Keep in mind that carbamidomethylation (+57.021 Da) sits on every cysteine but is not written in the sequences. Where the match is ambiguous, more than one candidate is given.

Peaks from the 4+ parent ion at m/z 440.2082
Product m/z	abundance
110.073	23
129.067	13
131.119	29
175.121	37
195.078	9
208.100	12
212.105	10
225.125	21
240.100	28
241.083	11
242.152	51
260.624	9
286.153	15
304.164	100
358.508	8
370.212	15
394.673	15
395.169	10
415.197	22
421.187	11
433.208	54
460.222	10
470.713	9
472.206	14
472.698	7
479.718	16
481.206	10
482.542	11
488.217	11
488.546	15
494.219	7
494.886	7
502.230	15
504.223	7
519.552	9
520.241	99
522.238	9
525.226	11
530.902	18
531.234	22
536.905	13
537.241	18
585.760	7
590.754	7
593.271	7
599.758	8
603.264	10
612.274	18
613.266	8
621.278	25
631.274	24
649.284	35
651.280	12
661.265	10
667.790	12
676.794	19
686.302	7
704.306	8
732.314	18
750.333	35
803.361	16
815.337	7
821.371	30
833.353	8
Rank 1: LQQEATEHATESEER
Confidence in the match: almost certain
Other possibilities: nothing close
Precursor mass error: +9.8 ppm | Bonds covered: 10 of 14 | Protein: EMILIN-1 (EMILIN1, Q9Y6C2) | Measured neutral mass: 1756.804 Da | Order not shown by the fragments: L1-Q2, E4-E7
Annotated peaks:
m/z 110.073: imm H
m/z 175.121: y1
m/z 208.100: y3-H2O^2+
m/z 225.125: b2-NH3
m/z 242.152: b2
m/z 260.624: y4^2+
m/z 286.153: y2-H2O
m/z 304.164: y2
m/z 370.212: b3
m/z 415.197: y3-H2O
m/z 433.208: y3
m/z 460.222: b8-H2O^2+
m/z 470.713: y8-H2O^2+
m/z 479.718: y8^2+
m/z 502.230: y4-H2O
m/z 520.241: y4
m/z 585.760: y10-H2O^2+
m/z 621.278: y11-H2O^2+
m/z 631.274: y5-H2O
m/z 649.284: y5
m/z 750.333: y6
m/z 803.361: y7-H2O
m/z 821.371: y7

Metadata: Taxonomy: Homo sapiens. Protease used: trypsin. Fragmentation was carried out by HCD.